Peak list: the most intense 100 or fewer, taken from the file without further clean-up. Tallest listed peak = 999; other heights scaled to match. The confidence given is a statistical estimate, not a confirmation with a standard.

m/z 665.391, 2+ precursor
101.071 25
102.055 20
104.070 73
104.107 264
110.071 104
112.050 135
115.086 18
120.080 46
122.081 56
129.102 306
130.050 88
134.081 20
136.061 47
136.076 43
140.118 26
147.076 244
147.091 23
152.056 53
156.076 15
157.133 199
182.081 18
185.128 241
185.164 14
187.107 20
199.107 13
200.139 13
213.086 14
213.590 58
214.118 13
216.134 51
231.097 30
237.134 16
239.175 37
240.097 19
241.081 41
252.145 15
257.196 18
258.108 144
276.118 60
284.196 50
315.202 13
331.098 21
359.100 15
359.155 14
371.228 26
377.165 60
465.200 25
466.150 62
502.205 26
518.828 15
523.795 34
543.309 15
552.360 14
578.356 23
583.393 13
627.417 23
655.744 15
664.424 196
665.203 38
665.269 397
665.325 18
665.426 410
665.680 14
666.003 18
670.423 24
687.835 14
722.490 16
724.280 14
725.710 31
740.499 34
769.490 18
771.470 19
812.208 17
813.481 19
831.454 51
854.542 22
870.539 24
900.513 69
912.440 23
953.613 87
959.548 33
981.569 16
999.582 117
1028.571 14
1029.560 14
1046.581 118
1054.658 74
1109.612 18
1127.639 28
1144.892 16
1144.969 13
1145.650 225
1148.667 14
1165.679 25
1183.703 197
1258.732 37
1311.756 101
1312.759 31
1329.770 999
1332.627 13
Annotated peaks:
147.076,y1
276.118,y2
377.165,y3
831.454,y7
959.548,y8
1046.581,y9
523.795,y9^2+
1145.650,y10
1258.732,y11
185.128,b2
284.196,b3
371.228,b4
627.417,b6
740.499,b7
854.542,b8
953.613,b9
1054.658,b10
1183.703,b11
130.050,y1-NH3
258.108,y2-H2O
359.155,y3-H2O
1028.571,y9-H2O
1029.560,y9-NH3
1127.639,y10-H2O
722.490,b7-H2O
518.828,b10-H2O^2+
157.133,a2
1329.770,precursor
315.202,internal VSK
101.071,immonium Q
102.055,immonium E
Leading candidate: ALVSKKLNVTEQ
Confidence: confident, 99%
Modified residues: none; Formula: C58H104N16O19; Bonds covered: 11 of 11; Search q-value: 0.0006; Protein: Alpha-enolase (ENO1, P06733); Observed mass: 1328.767 Da

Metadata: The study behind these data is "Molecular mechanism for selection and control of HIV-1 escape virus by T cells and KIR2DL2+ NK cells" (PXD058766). Organisms in this study: Homo sapiens and Human immunodeficiency virus 1. The sample: strain: CD4.221-C*12:02; material: B lymphoblastoid cells; treatment: HIV-1 NL4-3 infection; genotype: virus wild type; time: 3 days post infection; extract: HLA class I peptides (W6/32 immunoprecipitation); fraction: odd fraction pool. Proteolytic digestion was not part of the sample preparation. Instrument | Q Exactive HF.